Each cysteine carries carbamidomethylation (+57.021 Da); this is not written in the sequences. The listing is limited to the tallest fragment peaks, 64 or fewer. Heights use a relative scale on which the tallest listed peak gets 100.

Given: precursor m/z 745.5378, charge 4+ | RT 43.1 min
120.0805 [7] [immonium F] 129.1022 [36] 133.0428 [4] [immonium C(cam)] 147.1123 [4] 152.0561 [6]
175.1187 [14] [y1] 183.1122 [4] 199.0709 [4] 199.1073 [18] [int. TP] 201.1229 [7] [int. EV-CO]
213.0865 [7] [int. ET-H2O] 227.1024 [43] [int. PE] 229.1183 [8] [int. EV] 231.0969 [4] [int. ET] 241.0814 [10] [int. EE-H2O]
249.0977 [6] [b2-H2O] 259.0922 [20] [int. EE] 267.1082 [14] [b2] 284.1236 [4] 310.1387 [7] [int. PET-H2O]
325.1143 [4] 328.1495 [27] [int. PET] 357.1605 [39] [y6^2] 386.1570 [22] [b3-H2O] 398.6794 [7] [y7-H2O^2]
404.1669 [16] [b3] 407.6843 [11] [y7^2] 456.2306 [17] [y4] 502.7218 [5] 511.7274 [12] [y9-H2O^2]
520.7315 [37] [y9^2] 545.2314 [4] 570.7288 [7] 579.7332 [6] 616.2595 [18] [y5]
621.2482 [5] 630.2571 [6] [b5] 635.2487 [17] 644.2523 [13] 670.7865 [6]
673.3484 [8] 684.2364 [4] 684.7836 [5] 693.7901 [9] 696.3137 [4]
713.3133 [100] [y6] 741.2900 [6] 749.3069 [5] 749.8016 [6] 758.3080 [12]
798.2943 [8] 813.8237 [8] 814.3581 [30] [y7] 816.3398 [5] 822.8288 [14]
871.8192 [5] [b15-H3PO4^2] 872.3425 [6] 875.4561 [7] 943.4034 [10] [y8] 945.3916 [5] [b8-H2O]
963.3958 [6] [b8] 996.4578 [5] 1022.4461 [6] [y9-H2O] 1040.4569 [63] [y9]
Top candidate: EHHPEEGFS[Phospho]GS[Phospho]EVEEVPETPCGSHR [near certain]
PTMs: phosphorylation on S9 and phosphorylation on S11; Calculated mass: 2978.1216 Da; Precursor mass error: +0.2 ppm; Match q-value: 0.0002; Observed mass: 2978.122 Da; Order not shown by the fragments: E1-H2, P4-E5, E6-F8, S9-V16, G22-H24

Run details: The origin of the sample is Mus musculus. Sample details: extract: phosphopeptides (titanium dioxide enrichment). Digestion of the proteins employed trypsin. The instrument used was Q Exactive.